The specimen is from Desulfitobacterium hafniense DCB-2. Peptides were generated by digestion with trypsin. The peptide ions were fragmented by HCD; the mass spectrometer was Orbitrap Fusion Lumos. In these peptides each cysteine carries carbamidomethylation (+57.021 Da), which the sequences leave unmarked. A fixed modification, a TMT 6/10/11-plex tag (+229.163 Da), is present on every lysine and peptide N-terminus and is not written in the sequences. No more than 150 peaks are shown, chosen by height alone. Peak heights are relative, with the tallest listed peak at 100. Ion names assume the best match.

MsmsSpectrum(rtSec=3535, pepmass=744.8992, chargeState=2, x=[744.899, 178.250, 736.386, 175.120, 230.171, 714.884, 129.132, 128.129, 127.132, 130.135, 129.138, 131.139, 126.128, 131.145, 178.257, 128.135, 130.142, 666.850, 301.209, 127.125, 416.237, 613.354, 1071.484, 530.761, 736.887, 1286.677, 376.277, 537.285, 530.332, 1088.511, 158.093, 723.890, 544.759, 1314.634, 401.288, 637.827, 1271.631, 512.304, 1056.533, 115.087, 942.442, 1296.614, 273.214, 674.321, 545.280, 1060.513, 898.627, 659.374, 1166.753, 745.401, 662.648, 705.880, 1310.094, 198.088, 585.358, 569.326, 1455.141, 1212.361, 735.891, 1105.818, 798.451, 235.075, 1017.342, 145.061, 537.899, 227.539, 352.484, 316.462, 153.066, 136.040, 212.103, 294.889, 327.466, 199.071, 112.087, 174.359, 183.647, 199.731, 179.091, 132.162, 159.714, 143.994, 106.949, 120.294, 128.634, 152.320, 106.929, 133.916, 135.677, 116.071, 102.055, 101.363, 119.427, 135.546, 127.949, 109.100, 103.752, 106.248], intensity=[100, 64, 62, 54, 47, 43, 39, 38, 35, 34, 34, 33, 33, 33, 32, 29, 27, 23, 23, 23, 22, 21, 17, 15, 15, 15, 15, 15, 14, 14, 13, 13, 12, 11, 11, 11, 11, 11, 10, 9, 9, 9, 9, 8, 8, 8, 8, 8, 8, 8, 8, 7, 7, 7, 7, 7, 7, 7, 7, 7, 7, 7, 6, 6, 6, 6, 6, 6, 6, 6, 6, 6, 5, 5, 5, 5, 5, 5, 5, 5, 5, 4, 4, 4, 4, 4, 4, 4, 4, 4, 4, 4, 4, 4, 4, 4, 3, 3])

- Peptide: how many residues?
  A total of 10 residues.

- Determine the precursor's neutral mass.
  1487.784 Da [(m/z − 1.00728) × 2].

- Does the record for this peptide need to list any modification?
  No modifications to list.

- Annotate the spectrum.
  175.120: y1 +R
401.288: y3 +IL
530.332: y4 +E
659.374: y5 +E
537.285: y8^2 +EER
301.209: b1 +A
416.237: b2 +D
545.280: b3 +E
674.321: b4 +E
1088.511: b7 +REE
544.759: b7^2
158.093: y1-NH3
798.451: y6-NH3
1056.533: y8-NH3
942.442: b6-NH3
1071.484: b7-NH3
273.214: a1
1060.513: a7
735.891: p-H2O^2
736.386: p-NH3^2
744.899: p^2
102.055: imm E
112.087: imm R-NH3
230.171: whole tag
126.128: reporter
127.125: reporter
127.132: reporter
128.129: reporter
128.135: reporter
129.132: reporter
129.138: reporter
130.135: reporter
130.142: reporter
131.139: reporter
131.145: reporter
736.887: p-NH3^2 iso1
745.401: p^2 iso1

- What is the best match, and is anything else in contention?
  - ADEEREEILR (0.99)

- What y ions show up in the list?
  y1, y3, y4, y5 and y8.

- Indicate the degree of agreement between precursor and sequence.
  Referenced to the computed m/z of 744.8964, the error is +3.7 ppm.

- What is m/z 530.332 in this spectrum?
  The peak at m/z 530.332 belongs to y4, i.e. the last 4 residues (EILR), charge 1+.

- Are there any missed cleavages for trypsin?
  1 missed, following R5.